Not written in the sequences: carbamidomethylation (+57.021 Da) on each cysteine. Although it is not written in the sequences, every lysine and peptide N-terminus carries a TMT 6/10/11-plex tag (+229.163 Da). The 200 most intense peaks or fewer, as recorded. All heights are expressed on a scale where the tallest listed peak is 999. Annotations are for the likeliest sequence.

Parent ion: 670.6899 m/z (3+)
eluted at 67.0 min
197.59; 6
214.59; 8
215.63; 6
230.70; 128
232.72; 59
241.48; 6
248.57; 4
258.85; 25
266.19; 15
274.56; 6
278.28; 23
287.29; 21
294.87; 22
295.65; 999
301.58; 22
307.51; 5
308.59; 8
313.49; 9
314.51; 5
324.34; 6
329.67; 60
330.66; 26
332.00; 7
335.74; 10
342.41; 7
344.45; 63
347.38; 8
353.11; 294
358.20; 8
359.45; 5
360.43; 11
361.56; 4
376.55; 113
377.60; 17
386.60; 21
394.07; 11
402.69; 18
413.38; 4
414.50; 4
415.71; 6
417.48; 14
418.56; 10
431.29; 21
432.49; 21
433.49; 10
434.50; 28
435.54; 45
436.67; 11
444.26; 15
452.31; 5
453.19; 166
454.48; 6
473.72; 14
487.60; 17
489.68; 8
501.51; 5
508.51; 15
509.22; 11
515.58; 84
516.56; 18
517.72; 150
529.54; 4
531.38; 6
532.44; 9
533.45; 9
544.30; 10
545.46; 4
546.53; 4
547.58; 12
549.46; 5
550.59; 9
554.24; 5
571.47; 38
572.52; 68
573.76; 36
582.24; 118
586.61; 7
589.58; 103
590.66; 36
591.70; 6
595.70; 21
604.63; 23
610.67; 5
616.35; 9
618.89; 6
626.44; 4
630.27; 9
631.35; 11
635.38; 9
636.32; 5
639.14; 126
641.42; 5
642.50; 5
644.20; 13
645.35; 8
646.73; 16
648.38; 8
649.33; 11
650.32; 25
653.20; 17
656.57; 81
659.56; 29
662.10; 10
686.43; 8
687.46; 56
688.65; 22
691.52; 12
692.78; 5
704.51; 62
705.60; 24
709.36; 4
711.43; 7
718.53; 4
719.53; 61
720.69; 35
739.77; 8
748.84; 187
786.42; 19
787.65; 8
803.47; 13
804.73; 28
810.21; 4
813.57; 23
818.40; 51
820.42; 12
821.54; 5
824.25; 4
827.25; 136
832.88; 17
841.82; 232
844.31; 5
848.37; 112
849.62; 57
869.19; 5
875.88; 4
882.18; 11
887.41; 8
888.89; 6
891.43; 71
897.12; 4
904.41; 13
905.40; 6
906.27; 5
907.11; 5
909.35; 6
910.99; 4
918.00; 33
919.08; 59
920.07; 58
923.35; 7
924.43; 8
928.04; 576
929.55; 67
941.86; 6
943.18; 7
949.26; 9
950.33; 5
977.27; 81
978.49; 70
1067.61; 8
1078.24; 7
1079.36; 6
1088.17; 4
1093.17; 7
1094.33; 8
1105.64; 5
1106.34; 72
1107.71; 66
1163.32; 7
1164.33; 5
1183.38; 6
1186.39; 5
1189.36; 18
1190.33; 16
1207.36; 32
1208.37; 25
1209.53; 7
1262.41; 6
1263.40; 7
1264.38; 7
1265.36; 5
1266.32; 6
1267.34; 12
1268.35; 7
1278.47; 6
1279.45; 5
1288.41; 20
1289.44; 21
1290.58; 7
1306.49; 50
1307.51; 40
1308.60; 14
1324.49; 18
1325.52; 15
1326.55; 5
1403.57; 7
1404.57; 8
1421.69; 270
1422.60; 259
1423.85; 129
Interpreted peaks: {"295.65": "y3²⁺", "353.11": "y4²⁺", "1421.69": "b11", "1422.60": "b11 isotope", "841.82": "y13²⁺", "748.84": "y11²⁺", "453.19": "y6²⁺", "517.72": "y7²⁺", "582.24": "y8²⁺", "376.55": "y1", "848.37": "b6", "589.58": "y3", "515.58": "b3 or y2-NH3", "704.51": "y4", "719.53": "b5", "687.46": "y4-NH3", "571.47": "y3-H2O", "590.66": "y3 isotope", "720.69": "b5 isotope", "705.60": "y4 isotope", "688.65": "y4-NH3 isotope", "377.60": "y1 isotope"}
Peptide matches:
1. VGEGFEEETVDGRK: 0.99
Mass error: +0.4 ppm; Backbone bonds with an ion: 9 of 13; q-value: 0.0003; Source protein: Cellular retinoic acid-binding protein 1 (CRABP1, P29762); Organism: Homo sapiens; Order not shown by the fragments: G2-E3, G4-F5, T9-V10, G12-R13

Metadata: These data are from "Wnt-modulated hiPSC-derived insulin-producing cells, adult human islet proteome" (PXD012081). The sample originates from Homo sapiens. The study tests whether modulating Wnt signalling (WNT3A, WNT4, WNT5A, WNT5B, WNT5A plus WNT5B, or the tankyrase inhibitor G007-LK) helps hiPSC-derived stage 7 insulin-producing cells mature toward adult human islets. Cells from three hiPSC lines at stages S6, S7 day 7, S7 day 14 and Wnt-modulated S7 cells, together with pooled adult human islets, were compared by TMT 11-plex global proteomics. Each LC-MS run is one basic-pH fraction of a multiplexed pool, so each run holds all conditions. Conditions of this sample: run type: fraction series; material: hiPSC-derived pancreatic endocrine cells and adult pancreatic islets (mixed in TMT pool); extract: basic pH reversed-phase peptide fraction. Peptides were produced with trypsin as the protease. How were the spectra acquired? On Orbitrap Fusion, using CID. Fragment tolerance: 0.5 m/z.